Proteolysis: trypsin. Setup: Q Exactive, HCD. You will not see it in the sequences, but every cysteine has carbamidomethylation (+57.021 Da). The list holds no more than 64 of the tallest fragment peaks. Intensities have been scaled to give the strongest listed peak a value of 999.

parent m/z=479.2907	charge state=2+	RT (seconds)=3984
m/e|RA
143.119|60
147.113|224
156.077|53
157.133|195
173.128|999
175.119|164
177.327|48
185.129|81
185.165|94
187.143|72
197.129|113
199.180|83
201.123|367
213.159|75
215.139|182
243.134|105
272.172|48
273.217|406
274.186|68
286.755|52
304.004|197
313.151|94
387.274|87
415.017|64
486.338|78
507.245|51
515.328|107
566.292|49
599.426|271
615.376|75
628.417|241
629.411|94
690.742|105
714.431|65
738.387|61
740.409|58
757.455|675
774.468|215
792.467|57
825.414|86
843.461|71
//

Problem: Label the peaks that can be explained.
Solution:
| m/z | ion |
|---|---|
| 175.119 | y1 +R |
| 274.186 | y2 +V |
| 387.274 | y3 +L |
| 515.328 | y4 +Q |
| 628.417 | y5 +L |
| 757.455 | y6 +E |
| 201.123 | b2 +SI |
| 173.128 | a2 |
| 185.165 | int(LV-CO) |
| 213.159 | int(LV) |
| 215.139 | int(IE-CO) |
| 243.134 | int(IE) |

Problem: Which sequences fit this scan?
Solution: SIELQLVR - confident

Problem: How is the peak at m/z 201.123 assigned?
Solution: What appears at m/z 201.123 is b2, namely the first 2 residues (SI), charge 1+.